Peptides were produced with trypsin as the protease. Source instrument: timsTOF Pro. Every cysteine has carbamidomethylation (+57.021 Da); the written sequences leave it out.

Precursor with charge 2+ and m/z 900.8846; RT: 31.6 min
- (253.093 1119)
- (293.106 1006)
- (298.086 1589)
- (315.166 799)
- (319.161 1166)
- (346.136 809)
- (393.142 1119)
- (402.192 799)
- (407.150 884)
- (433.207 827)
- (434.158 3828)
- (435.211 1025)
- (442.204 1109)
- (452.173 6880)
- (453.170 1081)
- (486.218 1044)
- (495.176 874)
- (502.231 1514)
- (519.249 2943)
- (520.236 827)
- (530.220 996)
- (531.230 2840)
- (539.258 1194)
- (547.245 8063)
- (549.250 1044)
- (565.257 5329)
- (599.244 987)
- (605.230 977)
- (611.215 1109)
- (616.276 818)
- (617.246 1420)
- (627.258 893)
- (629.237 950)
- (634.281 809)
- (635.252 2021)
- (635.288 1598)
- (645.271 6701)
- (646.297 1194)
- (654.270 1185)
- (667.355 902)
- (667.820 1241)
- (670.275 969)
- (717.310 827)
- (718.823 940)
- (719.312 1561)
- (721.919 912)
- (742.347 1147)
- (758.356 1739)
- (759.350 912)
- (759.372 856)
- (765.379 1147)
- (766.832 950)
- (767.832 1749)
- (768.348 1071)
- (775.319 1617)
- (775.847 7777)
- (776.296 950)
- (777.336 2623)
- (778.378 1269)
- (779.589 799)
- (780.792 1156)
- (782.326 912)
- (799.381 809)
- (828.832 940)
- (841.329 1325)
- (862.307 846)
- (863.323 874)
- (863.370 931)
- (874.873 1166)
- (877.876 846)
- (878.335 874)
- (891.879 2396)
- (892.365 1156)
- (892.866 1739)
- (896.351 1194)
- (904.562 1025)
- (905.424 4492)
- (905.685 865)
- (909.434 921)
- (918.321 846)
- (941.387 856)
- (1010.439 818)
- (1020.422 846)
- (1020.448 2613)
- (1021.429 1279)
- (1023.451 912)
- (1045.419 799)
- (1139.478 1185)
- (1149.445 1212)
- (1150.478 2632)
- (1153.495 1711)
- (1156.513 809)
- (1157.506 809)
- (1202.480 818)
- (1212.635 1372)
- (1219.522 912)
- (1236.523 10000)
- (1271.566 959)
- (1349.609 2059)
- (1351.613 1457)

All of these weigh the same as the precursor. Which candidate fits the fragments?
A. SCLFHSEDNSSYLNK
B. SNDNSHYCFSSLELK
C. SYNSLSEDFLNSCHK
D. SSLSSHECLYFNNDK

Choice C (SYNSLSEDFLNSCHK). Matches (b and y ions) = 2 for A, 0 for B, 13 for C and 0 for D.

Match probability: 0.99
Assigned peaks: 531.230: y4, 645.271: y5, 758.356: y6, 905.424: y7, 1020.448: y8, 1236.523: y10, 1349.609: y11, 718.823: y12++, 775.847: y13++, 452.173: b4, 565.257: b5, 896.351: b8, 1156.513: b10, 627.258: y5-H2O, 766.832: y13-H2O++, 434.158: b4-H2O, 547.245: b5-H2O, 634.281: b6-H2O, 878.335: b8-H2O, 1139.478: b10-NH3, 891.879: precursor-H2O++, 892.365: precursor-NH3++, 315.166: NSL internal, 402.192: NSLS internal, 892.866: precursor-NH3++ M+1